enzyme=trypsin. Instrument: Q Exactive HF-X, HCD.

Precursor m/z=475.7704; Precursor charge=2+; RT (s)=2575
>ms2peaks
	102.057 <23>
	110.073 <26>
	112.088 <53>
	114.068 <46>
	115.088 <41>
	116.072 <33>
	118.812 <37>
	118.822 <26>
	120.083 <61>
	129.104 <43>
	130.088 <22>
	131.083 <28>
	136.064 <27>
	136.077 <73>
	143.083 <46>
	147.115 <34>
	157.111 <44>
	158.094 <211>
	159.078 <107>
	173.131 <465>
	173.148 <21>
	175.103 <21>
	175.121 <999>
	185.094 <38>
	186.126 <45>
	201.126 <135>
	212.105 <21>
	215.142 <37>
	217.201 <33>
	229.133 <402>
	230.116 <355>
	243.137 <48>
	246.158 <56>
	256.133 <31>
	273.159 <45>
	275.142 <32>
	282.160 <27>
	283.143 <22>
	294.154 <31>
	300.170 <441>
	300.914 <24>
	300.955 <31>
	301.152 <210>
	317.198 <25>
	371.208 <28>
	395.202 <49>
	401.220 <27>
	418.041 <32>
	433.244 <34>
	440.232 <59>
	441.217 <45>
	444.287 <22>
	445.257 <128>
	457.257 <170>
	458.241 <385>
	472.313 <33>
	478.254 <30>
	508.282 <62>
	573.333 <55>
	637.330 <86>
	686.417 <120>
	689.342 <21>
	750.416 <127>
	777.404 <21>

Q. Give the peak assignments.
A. y1+ +K at 147.115 | y2+ +M[+15.9949] at 294.154 | y3+ +T at 395.202 | y4+ +L at 508.282 | y5+ +E at 637.330 | y6+ +I at 750.416 | b2+ +SI at 201.126 | y1-H2O+ at 129.104 | y1-NH3+ at 130.088 | y4-CH4SO+ at 444.287 | y5-CH4SO+ at 573.333 | y6-CH4SO+ at 686.417 | a2+ at 173.131 | immonium E at 102.057

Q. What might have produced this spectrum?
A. SIIELTM[+15.9949]K
Probability: 99%
Lower-ranked matches: -